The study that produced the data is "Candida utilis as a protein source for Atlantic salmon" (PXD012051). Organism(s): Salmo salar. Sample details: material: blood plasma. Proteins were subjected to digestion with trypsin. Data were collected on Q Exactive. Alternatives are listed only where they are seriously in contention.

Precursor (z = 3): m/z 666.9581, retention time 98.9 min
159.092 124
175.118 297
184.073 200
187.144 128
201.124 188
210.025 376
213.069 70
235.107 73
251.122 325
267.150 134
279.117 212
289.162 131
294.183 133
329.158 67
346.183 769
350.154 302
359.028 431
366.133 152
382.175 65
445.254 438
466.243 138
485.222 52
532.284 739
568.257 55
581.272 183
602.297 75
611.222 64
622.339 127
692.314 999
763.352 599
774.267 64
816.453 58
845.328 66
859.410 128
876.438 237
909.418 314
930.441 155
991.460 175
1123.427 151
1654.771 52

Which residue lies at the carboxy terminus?
Arginine (R).

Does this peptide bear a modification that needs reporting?
Yes. To report: carbamidomethylation on C12.

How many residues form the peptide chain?
Residues: 18.

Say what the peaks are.
y1: 175.118
y3: 289.162
y4: 346.183
y5: 445.254
y6: 532.284
y7: 692.314
y8: 763.352
y9: 876.438
y10: 991.460
b2: 279.117
b3: 350.154
b7: 845.328
b9: 1123.427
y4-NH3: 329.158
y9-NH3: 859.410
a2: 251.122
internal-AY: 235.107
internal-FAY: 382.175

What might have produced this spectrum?
* MFAYMNSYDLAC[+57.0215]SVGGGR | firm, 99%

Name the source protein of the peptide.
Complement C4-B (LOC106581002, A0A1S3NRS7), residues 614 to 631.

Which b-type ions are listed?
b2, b3, b7 and b9.

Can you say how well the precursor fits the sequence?
Compared with the calculated m/z (666.9551), the error amounts to +4.5 ppm.

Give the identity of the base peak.
The ion at m/z 692.314 is y7, corresponding to the last 7 residues (CSVGGGR), charge 1+.